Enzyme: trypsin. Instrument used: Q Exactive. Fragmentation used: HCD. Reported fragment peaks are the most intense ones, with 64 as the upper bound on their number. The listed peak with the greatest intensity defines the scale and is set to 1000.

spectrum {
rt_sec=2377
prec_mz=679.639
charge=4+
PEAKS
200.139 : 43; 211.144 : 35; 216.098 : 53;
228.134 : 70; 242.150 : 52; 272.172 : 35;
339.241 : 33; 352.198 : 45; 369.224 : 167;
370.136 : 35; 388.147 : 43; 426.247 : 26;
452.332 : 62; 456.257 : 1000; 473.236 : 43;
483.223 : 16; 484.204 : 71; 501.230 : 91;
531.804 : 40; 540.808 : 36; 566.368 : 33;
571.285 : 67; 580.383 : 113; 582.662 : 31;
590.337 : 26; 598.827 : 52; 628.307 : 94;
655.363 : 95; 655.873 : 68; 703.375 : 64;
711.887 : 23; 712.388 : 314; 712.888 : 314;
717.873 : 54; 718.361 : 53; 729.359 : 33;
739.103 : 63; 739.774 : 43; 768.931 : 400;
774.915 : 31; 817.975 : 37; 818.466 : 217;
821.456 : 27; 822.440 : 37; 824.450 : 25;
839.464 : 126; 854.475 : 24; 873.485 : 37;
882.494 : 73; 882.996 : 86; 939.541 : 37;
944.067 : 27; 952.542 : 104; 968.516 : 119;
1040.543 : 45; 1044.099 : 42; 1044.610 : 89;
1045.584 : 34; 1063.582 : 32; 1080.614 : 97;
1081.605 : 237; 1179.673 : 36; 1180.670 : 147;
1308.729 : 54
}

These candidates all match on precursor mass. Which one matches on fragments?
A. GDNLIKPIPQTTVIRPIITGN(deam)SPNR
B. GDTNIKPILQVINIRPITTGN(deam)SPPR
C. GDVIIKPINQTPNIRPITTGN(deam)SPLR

GDTNIKPILQVINIRPITTGN(deam)SPPR, labeled B. Ion types: b and y; matched: 1 for A, 24 for B and 4 for C.

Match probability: 99%
Peak annotations: y2 (272.17), y3 (369.22), y4 (456.26), y5 (571.29), y6 (628.31), y7 (729.36), y10 (1040.54), y11++ (598.83), y12++ (655.36), y13++ (712.39), y14++ (768.93), y15++ (818.47), y16++ (882.49), y19++ (1044.10), y20+++ (739.10), b4 (388.15), b5 (501.23), b8 (839.46), b9 (952.54), b10 (1080.61), b10++ (540.81), b11 (1179.67), b11++ (590.34), b19++ (1044.61), y3-NH3 (352.20), y13-H2O++ (703.38), y16-H2O++ (873.49), b4-H2O (370.14), b5-H2O (483.22), b5-NH3 (484.20), b8-H2O (821.46), b8-NH3 (822.44), b10-NH3 (1063.58), b10-H2O++ (531.80), a5 (473.24), internal-NI-CO (200.14), internal-PI (211.14), internal-TN (216.10), internal-NI (228.13), internal-LQ (242.15), internal-IKP (339.24), y13++ isotope (712.89), y16++ isotope (883.00)